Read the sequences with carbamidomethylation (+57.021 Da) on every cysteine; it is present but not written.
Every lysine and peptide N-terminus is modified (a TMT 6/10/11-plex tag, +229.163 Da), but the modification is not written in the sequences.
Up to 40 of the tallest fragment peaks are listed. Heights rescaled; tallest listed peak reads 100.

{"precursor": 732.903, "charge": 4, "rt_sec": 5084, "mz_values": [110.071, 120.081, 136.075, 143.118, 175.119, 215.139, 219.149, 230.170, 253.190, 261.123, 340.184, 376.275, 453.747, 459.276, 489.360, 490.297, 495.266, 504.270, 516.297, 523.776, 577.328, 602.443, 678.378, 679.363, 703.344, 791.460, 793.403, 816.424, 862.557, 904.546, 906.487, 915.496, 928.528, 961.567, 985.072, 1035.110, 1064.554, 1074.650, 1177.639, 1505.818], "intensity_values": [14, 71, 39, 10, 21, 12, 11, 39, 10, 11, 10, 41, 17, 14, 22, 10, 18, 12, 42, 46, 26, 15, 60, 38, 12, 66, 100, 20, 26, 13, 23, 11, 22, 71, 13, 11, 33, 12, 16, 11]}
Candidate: SAAGYNLTGLFVGSEGTLGIITSTTLR
Conf.: 0.99
Modifications: only the fixed ones
Theoretical neutral mass: 2927.5807 Da
Matched intensity: 67%
Bond coverage: 16 of 26
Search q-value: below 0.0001
Source protein: Probable D-lactate dehydrogenase, mitochondrial (Ldhd, Q7TNG8)
Protein positions: 212-238
Species: Mus musculus
Annotated peaks:
120.081  Imm-F
136.075  Imm-Y
175.119  y1
215.139  internal LT
230.170  whole tag
459.276  b3
490.297  y4
516.297  b4
577.328  y5
678.378  y6
679.363  b5
791.460  y7
793.403  b6
904.546  y8
906.487  b7
961.567  y9
1064.554  b9
1074.650  y10
1177.639  b10
1505.818  y15

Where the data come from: The analysed material came from Mus musculus. Recorded for this sample: strain: C57BL/6N; sex: male and female mixed in TMT set. Digestion: trypsin. Spectra from Orbitrap Exploris 240, fragmentation method HCD.